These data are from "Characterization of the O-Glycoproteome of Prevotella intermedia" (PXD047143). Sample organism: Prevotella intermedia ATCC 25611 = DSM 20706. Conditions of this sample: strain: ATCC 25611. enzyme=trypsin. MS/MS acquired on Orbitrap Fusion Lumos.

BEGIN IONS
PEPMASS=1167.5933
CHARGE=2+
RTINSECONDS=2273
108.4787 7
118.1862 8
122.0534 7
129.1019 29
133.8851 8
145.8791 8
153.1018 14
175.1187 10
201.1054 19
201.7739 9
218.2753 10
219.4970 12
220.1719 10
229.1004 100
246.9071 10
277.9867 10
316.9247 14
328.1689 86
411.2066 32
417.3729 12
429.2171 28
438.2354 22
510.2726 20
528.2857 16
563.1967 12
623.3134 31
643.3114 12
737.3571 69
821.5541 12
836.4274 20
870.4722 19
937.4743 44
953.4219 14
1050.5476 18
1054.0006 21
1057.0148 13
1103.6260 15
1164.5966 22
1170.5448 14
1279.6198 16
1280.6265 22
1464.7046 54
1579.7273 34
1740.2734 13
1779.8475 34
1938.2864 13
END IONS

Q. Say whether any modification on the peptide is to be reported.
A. None to report.

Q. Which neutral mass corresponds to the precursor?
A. Applying (m/z − 1.00728) × 2 yields 2333.172 Da.

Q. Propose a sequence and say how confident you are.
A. KVPMVTVDGQDNITVNGQGSFK, confident, 99%

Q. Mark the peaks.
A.
328.1689,internal VPM
737.3571,y7
1464.7046,y14
937.4743,y9
1779.8475,y17
1579.7273,y15
623.3134,y6
129.1019,y1-H2O
429.2171,internal PMVT
1164.5966,y11
1280.6265,y12 isotope
438.2354,y4
1054.0006,y20++
836.4274,y8
870.4722,b8
1050.5476,y10
528.2857,internal PMVTV
1279.6198,y12
643.3114,internal PMVTVD

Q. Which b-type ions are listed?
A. b8.

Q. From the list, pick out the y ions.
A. y4, y6, y7, y8, y9, y10, y11, y12, y14, y15, y17 and y20.